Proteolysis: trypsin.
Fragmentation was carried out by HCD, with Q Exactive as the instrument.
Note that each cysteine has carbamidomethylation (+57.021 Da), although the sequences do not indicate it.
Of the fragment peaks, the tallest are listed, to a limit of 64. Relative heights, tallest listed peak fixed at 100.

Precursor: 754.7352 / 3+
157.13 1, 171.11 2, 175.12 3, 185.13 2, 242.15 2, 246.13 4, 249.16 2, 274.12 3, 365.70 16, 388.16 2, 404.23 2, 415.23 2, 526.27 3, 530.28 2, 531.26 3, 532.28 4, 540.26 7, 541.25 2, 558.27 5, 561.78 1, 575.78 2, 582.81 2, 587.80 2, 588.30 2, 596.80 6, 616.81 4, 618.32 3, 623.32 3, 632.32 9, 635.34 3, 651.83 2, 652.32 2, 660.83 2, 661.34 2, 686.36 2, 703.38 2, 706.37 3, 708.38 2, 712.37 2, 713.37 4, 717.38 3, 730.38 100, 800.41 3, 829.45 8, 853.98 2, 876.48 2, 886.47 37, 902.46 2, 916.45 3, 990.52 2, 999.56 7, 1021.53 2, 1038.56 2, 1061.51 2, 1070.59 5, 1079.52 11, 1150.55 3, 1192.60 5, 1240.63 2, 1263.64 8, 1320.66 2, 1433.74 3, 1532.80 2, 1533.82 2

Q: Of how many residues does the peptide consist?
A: 21 residues in total.

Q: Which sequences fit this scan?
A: CLNGLKETYIALGVPTQSAAR, probability 0.99

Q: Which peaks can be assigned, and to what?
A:
157.13 → IA-CO internal
171.11 → GL internal
175.12 → y1+
185.13 → IA internal
242.15 → ALG internal
246.13 → a2+
274.12 → b2+
365.70 → y7++
388.16 → b3+
404.23 → y4+
415.23 → y8++
530.28 → a5+
531.26 → b9-H2O++
532.28 → y5+
540.26 → b9++
558.27 → b5+
587.80 → b10-H2O++
588.30 → b10-H2O++ isotope
596.80 → b10++
623.32 → b11-H2O++
632.32 → b11++
686.36 → b6+
708.38 → b13-H2O++
712.37 → y7-H2O+
717.38 → b13++
730.38 → y7+
829.45 → y8+
886.47 → y9+
916.45 → b8+
999.56 → y10+
1061.51 → b9-H2O+
1070.59 → y11+
1079.52 → b9+
1192.60 → b10+
1263.64 → b11+
1433.74 → b13+
1532.80 → b14+

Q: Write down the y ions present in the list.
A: y1, y4, y5, y7, y8, y9, y10 and y11.

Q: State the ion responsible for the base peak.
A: The ion y7+ accounts for m/z 730.38: the last 7 residues (PTQSAAR), charge 1+.

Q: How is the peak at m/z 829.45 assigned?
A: The identity of the m/z 829.45 peak is y8+: the last 8 residues (VPTQSAAR), charge 1+.

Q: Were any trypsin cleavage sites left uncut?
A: Yes, 1; the enzyme did not cut after K6.